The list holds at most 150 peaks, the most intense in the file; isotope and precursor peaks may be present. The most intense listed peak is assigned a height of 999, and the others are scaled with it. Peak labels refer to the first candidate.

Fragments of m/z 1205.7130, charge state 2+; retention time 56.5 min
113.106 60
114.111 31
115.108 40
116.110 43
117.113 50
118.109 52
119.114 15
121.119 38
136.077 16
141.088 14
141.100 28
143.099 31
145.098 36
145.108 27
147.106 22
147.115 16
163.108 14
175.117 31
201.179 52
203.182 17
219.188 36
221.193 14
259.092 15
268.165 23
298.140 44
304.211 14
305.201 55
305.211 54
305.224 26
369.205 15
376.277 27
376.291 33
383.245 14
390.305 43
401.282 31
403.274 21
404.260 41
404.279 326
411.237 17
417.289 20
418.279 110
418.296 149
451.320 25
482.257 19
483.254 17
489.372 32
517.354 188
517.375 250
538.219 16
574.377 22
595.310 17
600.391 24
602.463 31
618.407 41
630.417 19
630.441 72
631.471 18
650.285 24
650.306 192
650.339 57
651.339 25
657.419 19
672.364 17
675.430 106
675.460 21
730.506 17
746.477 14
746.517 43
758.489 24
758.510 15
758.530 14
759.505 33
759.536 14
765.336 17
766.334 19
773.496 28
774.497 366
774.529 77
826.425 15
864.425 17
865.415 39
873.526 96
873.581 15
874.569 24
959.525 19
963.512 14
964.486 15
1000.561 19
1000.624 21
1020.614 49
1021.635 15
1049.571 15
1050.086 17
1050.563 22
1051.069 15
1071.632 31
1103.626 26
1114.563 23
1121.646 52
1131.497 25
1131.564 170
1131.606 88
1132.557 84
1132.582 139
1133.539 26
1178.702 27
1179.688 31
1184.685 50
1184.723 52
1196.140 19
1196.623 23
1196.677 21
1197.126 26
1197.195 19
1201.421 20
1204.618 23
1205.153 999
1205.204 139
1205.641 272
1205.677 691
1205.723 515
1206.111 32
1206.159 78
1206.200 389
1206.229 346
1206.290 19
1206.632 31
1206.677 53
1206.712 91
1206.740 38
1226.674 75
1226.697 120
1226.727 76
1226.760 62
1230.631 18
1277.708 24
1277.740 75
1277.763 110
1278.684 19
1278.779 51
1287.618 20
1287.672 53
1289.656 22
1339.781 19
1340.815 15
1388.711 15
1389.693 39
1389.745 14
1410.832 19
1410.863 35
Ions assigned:
* 175.117 = y_1
* 401.282 = y_3
* 1226.697 = y_12
* 1339.781 = y_13
* 1410.832 = y_14
* 418.296 = b_1
* 517.375 = b_2
* 618.407 = b_3
* 675.430 = b_4
* 774.497 = b_5
* 1071.632 = b_8
* 1184.723 = b_9
* 600.391 = b_3-18
* 657.419 = b_4-18
* 390.305 = a_1
* 489.372 = a_2
* 1197.195 = parent-17^2+
* 268.165 = int. IPG
* 298.140 = int. PEA
* 305.211 = intact tag
* 113.106 = reporter
* 114.111 = reporter
* 115.108 = reporter
* 116.110 = reporter
* 117.113 = reporter
* 118.109 = reporter
* 119.114 = reporter
* 121.119 = reporter
First choice: (itraq8)-IVTGVPEAIPGIGSSVVELLR
Confidence: 99%
Elemental formula: C102[13C]7H188N27[15N]O32
Calculated mass: 2409.4150 Da
Intensity explained: 19%
Bonds covered: 10 of 20
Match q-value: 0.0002

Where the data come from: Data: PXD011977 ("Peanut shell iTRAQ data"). The analysed material came from Arachis hypogaea. Conditions of this sample: run type: fraction series; material: shell; extract: high-pH reversed-phase peptide fraction; itraq channels: mixed treatment conditions. Protein cleavage by trypsin. Spectra were acquired on TripleTOF 5600.